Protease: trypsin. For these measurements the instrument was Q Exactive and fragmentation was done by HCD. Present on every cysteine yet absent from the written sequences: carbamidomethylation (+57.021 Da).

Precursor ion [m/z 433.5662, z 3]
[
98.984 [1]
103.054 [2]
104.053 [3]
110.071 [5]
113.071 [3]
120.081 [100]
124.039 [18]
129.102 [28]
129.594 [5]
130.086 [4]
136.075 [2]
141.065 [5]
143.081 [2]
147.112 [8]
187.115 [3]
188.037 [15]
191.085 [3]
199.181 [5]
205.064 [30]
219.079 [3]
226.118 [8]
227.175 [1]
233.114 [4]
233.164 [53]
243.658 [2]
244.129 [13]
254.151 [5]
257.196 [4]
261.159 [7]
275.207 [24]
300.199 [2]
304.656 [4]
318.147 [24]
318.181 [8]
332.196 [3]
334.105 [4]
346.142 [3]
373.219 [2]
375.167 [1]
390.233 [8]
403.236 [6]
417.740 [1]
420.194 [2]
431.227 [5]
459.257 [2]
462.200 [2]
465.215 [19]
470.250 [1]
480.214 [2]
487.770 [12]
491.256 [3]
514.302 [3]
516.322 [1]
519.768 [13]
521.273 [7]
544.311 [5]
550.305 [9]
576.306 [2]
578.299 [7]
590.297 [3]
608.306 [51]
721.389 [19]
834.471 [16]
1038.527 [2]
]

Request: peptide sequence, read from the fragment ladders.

A precursor at m/z 433.5662 with charge 3+ means a neutral mass of 1297.677 Da.

y ladder (C-terminus first), start = water + proton (19.018):
y1 147.112: +128.094 = K
y2 275.207: +128.095 = K
y3 390.233: +115.026 = D
y4 521.273: +131.040 = M
y5 608.306: +87.033 = S
y6 721.389: +113.083 = L/I
y7 834.471: +113.082 = L/I
y9 1038.527: +204.056 = a gap that fits G + M(+15.99) (order open)
Subtracting the last y ion from MH+: 260.16 = a gap that fits F + L/I (order open)

b ladder, read from the N-terminal end, beginning with a proton (1.007):
b2 261.159: +260.152 = a gap that fits F + L/I (order open)
b3 318.181: +57.022 = G
b4 465.215: +147.034 = M(+15.99)
b5 578.299: +113.084 = L/I

Together the steps give <gap 260.152>GM[+15.9949]LLSMDKK, with each open stretch written as its mass. Leu and Ile weigh the same, so both are written L.

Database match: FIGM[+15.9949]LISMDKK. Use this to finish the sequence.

- FI: calculated 260.152, observed 260.152
The whole peptide comes to 1297.677 Da, against 1297.677 measured.

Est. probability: 0.99
Peaks accounted for: {"imm(F)": 120.081, "a2+": 233.164, "y5+": 608.306, "internal-GM[+15.9949]": 205.064, "y1-H2O+": 129.102, "y2+": 275.207, "internal-IGM[+15.9949]": 318.147, "b4+": 465.215, "y6+": 721.389, "y7+": 834.471, "internal-DK": 244.129, "y9++": 519.768, "y9-CH4SO++": 487.770, "a5+": 550.305, "b3+": 318.181, "y3+": 390.233, "y1+": 147.112, "y4+": 521.273, "b5+": 578.299, "b2+": 261.159, "internal-LI-CO": 199.181, "y10-CH4SO++": 544.311, "y2-NH3++": 129.594, "internal-SMD": 334.105, "y5++": 304.656, "y1-NH3+": 130.086, "y2-H2O+": 257.196, "b5-CH4SO+": 514.302, "internal-SM-CO": 191.085, "imm(M)": 104.053, "y5-H2O+": 590.297, "internal-SM": 219.079, "y8++": 491.256, "y10++": 576.306, "internal-SMDK": 462.200, "y8-CH4SO++": 459.257, "y9+": 1038.527, "y7++": 417.740, "internal-MDK": 375.167, "internal-LI": 227.175}